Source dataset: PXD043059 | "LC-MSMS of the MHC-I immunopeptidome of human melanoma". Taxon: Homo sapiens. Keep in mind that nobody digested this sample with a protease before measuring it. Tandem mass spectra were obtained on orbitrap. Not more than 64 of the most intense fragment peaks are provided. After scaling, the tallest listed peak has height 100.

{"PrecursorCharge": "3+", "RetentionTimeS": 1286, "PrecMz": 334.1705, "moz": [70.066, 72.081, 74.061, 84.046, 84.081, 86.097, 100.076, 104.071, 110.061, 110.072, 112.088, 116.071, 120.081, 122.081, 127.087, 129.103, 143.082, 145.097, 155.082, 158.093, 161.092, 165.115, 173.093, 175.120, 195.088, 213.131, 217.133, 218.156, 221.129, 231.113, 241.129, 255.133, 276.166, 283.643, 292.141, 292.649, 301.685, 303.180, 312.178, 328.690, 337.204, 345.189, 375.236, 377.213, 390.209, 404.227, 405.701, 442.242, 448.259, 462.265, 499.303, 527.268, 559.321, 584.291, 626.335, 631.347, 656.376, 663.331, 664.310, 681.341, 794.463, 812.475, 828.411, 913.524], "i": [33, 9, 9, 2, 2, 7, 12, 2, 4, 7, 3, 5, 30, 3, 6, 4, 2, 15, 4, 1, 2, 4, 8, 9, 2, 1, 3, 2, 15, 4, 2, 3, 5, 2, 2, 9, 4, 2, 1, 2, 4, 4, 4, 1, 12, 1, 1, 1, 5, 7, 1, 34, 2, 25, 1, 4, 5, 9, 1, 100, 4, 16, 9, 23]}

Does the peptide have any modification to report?
No.

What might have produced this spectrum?
ATFPGHSQR (confidence 0.99)

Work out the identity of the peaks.
- y6+, 681.341
- y4+, 527.268
- imm. P, 70.066
- imm. F, 120.081
- y5+, 584.291
- a2+, 145.097
- y3+, 390.209
- y6-H2O+, 663.331
- y1+, 175.120
- y5++, 292.649
- y7+, 828.411
- imm. T, 74.061
- b2+, 173.093
- imm. H, 110.072
- b2-H2O+, 155.082
- y4-H2O++, 255.133
- imm. R-NH3, 112.088
- internal PGH, 292.141
- imm. Q-NH3, 84.046
- y5-H2O++, 283.643
- y2+, 303.180
- internal GH, 195.088
- y6-NH3+, 664.310
- y7-H2O++, 405.701
- y1-NH3+, 158.093
Probable co-eluting peptide: STRPPSVTR (3+), giving y2+ 276.166, b3+ 345.189, y3+ 375.236, b4+ 442.242, y4+ 462.265, y5+ 559.321, y6+ 656.376, y7+ 812.475, y8+ 913.524